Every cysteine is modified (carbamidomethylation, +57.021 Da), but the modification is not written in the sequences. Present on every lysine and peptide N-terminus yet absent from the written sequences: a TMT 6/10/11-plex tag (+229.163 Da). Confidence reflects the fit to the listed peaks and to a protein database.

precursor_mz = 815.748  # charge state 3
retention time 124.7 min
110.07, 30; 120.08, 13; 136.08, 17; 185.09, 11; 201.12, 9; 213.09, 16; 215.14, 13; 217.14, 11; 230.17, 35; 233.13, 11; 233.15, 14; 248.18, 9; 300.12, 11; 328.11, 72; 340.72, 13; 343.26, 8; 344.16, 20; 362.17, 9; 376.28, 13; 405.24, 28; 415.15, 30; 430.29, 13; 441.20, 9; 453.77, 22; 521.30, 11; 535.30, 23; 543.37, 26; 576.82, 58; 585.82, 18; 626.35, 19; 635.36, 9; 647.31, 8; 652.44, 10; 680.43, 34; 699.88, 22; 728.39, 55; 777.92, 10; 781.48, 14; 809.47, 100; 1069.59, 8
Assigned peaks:
233.15	y2
343.26	b1
430.29	b2
543.37	b3
680.43	b4
340.72	b4^2
809.47	b5
405.24	b5^2
453.77	b6^2
1069.59	b7
535.30	b7^2
585.82	b8^2
635.36	b9^2
699.88	b10^2
728.39	b11^2
777.92	b12^2
215.14	y2-H2O
576.82	b8-H2O^2
626.35	b9-H2O^2
652.44	a4
781.48	a5
185.09	int(SP)
201.12	int(SL)
213.09	int(PD)
300.12	int(SPD)
328.11	int(PDD)
344.16	int(PYT-H2O)
362.17	int(PYT)
415.15	int(SPDD)
441.20	int(PDDL)
647.31	int(PYTVEG)
110.07	H immonium
136.08	Y immonium
230.17	cleaved tag
Potential peptides:
- LSLHEPYTVEGVSPDDLMLT	secure
Molecular formula: C106[13C]4H174N23[15N]O36S | Calculated mass: 2444.2348 Da | Share of listed intensity explained: 92% | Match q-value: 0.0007 | Precursor neutral mass: 2444.222 Da | Termini: one end was not made by the enzyme | Order taken from the database: S13-M18, L19-T20

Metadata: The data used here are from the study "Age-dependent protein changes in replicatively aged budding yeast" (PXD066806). Source organism: Saccharomyces cerevisiae. Protein digestion was performed with trypsin. Which instrument? Q Exactive.